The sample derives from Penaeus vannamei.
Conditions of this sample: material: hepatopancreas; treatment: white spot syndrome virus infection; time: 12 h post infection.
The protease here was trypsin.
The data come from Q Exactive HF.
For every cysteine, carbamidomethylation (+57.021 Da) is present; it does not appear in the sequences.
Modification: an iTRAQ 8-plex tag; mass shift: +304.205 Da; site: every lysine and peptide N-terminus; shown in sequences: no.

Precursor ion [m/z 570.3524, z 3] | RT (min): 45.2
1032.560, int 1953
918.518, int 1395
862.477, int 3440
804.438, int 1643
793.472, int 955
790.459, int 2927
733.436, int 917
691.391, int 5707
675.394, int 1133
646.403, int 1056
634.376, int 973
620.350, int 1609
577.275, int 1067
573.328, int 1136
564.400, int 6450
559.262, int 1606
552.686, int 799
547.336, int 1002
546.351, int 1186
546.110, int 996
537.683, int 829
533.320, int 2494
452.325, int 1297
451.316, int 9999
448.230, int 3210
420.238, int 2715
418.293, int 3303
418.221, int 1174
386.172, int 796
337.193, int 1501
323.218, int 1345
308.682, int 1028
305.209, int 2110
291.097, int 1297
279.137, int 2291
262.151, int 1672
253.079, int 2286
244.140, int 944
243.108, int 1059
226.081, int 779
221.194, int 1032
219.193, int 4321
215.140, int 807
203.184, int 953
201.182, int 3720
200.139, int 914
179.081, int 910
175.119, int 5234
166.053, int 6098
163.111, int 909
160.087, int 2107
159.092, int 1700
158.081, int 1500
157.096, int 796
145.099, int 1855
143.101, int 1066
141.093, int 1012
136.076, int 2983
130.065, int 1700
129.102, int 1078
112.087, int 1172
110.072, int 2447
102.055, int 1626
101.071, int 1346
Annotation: imm(Q) 101.071, cleaved tag 305.209, b1 420.238, y1 451.316, b2 533.320, y2 564.400, b4 691.391, b5 790.459, b6 918.518, b7 1032.560
First choice: DLTGVQNLLK
P(correct): 99%
Runners-up: n/a
Modifications: only the fixed ones
Elemental formula: C62[13C]14H133N19[15N]2O22
Calculated mass: 1708.0344 Da
Error: +0.5 ppm
Intensity explained: 29%
Backbone bonds with an ion: 8 of 9
Protein's organism: Penaeus vannamei
Precursor neutral mass: 1708.035 Da